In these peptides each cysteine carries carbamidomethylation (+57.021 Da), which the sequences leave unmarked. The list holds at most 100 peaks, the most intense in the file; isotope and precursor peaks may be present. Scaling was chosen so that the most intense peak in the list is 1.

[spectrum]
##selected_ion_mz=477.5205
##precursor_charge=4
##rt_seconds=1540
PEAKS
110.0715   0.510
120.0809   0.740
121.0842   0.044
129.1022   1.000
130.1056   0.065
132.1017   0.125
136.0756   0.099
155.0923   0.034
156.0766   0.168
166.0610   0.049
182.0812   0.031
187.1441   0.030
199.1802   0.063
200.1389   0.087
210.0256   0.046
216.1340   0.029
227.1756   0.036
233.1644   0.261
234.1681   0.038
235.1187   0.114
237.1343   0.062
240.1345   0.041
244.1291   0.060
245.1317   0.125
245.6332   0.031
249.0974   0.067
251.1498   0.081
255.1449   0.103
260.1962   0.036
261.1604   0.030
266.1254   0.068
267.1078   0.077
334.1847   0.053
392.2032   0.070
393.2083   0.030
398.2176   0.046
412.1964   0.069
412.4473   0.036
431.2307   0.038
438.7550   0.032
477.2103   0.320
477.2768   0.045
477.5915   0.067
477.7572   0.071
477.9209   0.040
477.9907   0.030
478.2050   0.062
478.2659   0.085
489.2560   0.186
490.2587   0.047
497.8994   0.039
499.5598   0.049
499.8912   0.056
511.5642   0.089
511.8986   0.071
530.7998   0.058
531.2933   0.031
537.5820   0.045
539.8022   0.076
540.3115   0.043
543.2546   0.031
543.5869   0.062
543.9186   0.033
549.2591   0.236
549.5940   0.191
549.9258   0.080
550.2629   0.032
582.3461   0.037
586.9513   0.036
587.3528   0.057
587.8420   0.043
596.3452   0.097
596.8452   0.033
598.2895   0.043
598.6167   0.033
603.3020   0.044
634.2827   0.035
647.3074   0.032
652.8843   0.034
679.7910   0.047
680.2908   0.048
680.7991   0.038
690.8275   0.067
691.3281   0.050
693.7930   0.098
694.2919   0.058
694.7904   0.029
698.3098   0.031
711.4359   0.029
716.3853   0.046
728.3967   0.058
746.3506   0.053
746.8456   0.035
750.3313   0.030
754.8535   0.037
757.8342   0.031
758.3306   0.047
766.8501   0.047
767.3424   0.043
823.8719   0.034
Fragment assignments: y1+ +H at 156.08, y2+ +V at 255.14, y3+ +H at 392.20, y4+ +P at 489.26, y4++ at 245.13, y5+ +N at 603.30, y6+ +L at 716.39, b2+ +AK at 200.14, b8++ at 438.76, b10++ +TT at 539.80, b11++ +I at 596.35, b12++ +L at 652.88, y2-H2O+ at 237.13, b10-H2O++ at 530.80, b10-NH3++ at 531.29, internal PHV at 334.18, H immonium at 110.07, y4++ 13C at 245.63, y3+ 13C at 393.21, y4+ 13C at 490.26, b11++ 13C at 596.85
Candidates: {"AKNSKPIHTTILNPHVH": "confident, 99%"}
Modified residues: none
Calculated mass: 1906.0537 Da
Precursor mass error: -0.4 ppm
Share of listed intensity explained: 23%
Bond coverage: 9 of 16
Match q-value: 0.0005
From protein: Calcium/calmodulin-dependent protein kinase type II subunit beta (CAMK2B, Q13554)
Observed mass: 1906.053 Da
Peptide ends: one end was not made by the enzyme
Order not shown by the fragments: A1-K2, N3-H8

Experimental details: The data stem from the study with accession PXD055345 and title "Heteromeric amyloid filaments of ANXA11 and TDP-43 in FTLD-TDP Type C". The material is from Homo sapiens. Digestion: chymotrypsin. The spectra come from Q Exactive Plus, and fragmentation was by HCD.